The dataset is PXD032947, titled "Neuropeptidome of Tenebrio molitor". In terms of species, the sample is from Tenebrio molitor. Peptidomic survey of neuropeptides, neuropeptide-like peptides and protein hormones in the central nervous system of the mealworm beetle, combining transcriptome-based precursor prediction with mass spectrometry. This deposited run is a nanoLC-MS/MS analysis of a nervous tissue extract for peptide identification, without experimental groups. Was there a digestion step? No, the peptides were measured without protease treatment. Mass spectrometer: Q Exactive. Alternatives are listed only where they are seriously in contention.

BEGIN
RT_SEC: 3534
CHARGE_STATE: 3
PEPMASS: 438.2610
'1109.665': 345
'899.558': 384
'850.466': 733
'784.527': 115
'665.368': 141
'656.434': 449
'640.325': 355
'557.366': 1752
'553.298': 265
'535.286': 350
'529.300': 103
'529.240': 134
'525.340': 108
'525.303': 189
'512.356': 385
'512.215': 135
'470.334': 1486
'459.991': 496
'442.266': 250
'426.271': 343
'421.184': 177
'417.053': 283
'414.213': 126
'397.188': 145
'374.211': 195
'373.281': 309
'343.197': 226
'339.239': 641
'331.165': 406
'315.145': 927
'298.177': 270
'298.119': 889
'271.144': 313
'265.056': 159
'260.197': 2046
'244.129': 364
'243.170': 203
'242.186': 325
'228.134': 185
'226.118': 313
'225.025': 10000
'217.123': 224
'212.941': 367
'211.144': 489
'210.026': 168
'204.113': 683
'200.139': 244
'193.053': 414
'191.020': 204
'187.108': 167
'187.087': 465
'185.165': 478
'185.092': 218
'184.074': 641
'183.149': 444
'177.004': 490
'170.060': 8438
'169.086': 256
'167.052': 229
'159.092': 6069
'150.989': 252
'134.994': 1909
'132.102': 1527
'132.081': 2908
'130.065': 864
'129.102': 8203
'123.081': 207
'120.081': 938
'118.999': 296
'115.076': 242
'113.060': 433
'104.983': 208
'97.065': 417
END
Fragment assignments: {"y1": 132.102, "immonium W": 159.092, "y2-H2O": 242.186, "y2-NH3": 243.170, "y2": 260.197, "b2-NH3": 298.119, "internal SPL": 298.177, "b2": 315.145, "internal PLK": 339.239, "internal VDK": 343.197, "y3": 373.281, "b3-NH3": 397.188, "b3": 414.213, "internal SPLK": 426.271, "internal VDKV": 442.266, "y4": 470.334, "b4-NH3": 512.215, "b4": 529.240, "y5": 557.366, "y6": 656.434, "y7": 784.527, "y8": 899.558, "y10-NH3": 1109.665}
Putative IDs:
#1 WQVDKVSPLKL - 99%
Molecular formula: C62H101N15O16 | Calculated monoisotopic mass: 1311.7551 Da | Precursor error: +4.6 ppm | Share of listed intensity explained: 29% | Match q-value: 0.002 | Protein: Enoyl reductase (ER) domain-containing protein (GEV33_014167, A0A8J6H7D6) | Neutral mass: 1311.761 Da | Residues the ladder does not order: W1-Q2